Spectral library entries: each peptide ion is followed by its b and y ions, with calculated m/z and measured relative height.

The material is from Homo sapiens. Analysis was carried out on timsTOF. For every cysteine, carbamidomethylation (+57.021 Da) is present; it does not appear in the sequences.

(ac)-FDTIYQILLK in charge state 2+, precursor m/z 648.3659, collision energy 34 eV
305.113 244 b2
373.281 437 y3
406.161 580 b3
486.365 350 y4
519.245 537 b4
614.424 456 y5
682.308 637 b5
777.487 999 y6
890.571 219 y7
923.451 362 b7
991.619 331 y8
1106.646 387 y9

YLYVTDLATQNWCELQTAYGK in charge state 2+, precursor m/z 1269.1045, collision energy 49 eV
367.198 474 y3
438.235 494 y4
440.218 999 b3
539.282 999 y5
539.286 402 b4
640.334 556 b5
667.341 515 y6
755.361 360 b6
868.445 433 b7
909.468 494 y8
939.482 474 b8
1040.530 278 b9
1168.589 793 b10
1255.578 556 y10
1282.631 505 b11
1669.764 288 y14

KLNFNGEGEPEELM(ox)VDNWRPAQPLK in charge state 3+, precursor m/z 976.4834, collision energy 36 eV
357.250 821 y3
672.807 829 b12++
803.405 710 b7
1063.023 637 y18++
1138.026 807 b19++
1215.564 459 b11
1343.632 999 y23++

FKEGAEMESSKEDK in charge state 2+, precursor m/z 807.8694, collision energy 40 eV
276.171 747 b2
405.213 420 b3
533.272 856 b5
606.309 646 y5
662.314 588 b6
693.341 839 y6
822.384 311 y7
922.398 638 b8
953.424 865 y8
1082.467 378 y9
1096.462 403 b10
1210.526 999 y11
1224.557 772 b11
1339.568 260 y12

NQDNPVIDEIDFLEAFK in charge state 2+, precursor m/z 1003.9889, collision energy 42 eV
358.136 650 b3
365.218 404 y3
472.179 999 b4
494.261 470 y4
668.300 295 b6
754.413 349 y6
781.384 388 b7
869.440 191 y7
1138.537 617 b10
1226.594 508 y10
1513.717 311 b13

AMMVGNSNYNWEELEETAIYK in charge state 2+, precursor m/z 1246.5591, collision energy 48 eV
423.260 393 y3
433.194 553 b4
595.345 701 y5
691.290 839 b7
724.388 882 y6
805.333 999 b8
853.430 617 y7

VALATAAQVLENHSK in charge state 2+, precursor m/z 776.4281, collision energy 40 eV
284.197 389 b3
355.234 347 b4
371.204 473 y3
456.282 389 b5
485.247 526 y4
527.319 951 b6
598.356 640 b7
614.289 515 y5
726.414 622 b8
727.373 999 y6
825.483 437 b9
826.442 557 y7
938.567 185 b10
954.500 389 y8
1025.537 646 y9
1096.575 335 y10
1197.622 185 y11
1268.659 197 y12

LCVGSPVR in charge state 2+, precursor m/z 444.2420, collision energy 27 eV
274.122 374 b2
371.240 209 y3
373.190 217 b3
458.272 106 y4
515.294 999 y5
614.362 330 y6
774.393 350 y7

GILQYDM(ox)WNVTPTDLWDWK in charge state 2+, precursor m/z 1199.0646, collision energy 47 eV
412.255 828 b4
448.219 528 y3
575.319 779 b5
634.298 641 y4
690.346 333 b6
1023.460 585 b8
1060.510 406 y8
1161.557 999 y9
1337.620 560 b11
1374.669 609 y11

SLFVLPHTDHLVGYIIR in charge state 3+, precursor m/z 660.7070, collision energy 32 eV
348.192 348 b3
401.287 260 y3
447.260 219 b4
448.255 200 b8++
485.795 362 y8++
543.309 255 y9++
560.344 224 b5
564.350 148 y4
574.298 293 b10++
593.833 327 y10++
621.372 212 y5
657.397 141 b6
662.362 303 y11++
680.375 193 b12++
710.888 999 y12++
720.440 505 y6
767.430 603 y13++
794.456 114 b7
816.965 415 y14++
833.524 124 y7
890.499 410 y15++
970.583 160 y8
1010.531 145 b9
1085.610 107 y9
1147.589 119 b10
1186.658 138 y10
1323.717 243 y11
1533.854 112 y13

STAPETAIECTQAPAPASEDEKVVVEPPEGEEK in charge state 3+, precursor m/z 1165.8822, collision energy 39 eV
486.219 999 b5
587.267 453 b6
658.304 416 b7
771.388 684 b8
785.368 749 y7
914.410 592 y8
984.476 444 y18++
1068.521 879 y20++
1104.039 805 y21++
1218.592 657 y23++